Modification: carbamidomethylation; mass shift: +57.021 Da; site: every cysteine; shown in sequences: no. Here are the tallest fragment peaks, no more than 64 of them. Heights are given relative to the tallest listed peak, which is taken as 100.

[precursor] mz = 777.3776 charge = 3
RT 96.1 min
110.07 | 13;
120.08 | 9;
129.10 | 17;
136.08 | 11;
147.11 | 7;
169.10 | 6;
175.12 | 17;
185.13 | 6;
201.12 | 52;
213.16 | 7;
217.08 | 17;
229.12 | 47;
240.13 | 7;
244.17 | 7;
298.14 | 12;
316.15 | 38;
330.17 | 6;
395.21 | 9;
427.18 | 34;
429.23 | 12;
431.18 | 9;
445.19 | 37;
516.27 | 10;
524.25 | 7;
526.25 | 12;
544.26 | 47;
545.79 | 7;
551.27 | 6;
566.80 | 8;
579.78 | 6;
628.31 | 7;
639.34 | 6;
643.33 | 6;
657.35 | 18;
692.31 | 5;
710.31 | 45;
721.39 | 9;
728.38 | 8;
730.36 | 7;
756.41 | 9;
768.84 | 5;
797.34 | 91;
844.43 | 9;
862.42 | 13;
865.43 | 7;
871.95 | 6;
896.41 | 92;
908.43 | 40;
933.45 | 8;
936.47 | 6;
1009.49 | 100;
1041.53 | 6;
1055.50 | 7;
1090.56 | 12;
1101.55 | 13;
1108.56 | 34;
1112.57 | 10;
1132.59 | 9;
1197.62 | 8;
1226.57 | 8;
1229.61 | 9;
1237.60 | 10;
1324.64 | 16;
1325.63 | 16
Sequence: KAHYALMDIDAPAAAVQEMER
Posterior probability: 0.90
Modified residues: none; Molecular formula: C100H160N28O32S2; Explained intensity: 9%; Bond coverage: 6 of 20; Measured neutral mass: 2329.111 Da; Order not fixed by the main ion series: K1-D10, P12-A13, A15-V16, Q17-E20
Fragment ions: 110.07: immonium H; 136.08: immonium Y; 175.12: y1; 551.27: y10++; 579.78: b10++; 692.31: y5; 862.42: y7; 933.45: y8; 1101.55: y10; 1229.61: b11
Probably mixed in: DISEVIVSGEEGYR [z=2] - 229.12: b2; 316.15: b3; 395.21: y3; 445.19: b4; 524.25: y4; 544.26: b5; 657.35: b6; 710.31: y6; 756.41: b7; 797.34: y7; 896.41: y8; 1009.49: y9; 1108.56: y10; 1237.60: y11; 1324.64: y12

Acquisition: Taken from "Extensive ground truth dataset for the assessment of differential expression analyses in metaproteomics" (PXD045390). The sample was digested using trypsin. Precursors were fragmented using HCD; instrument: Orbitrap Exploris 480.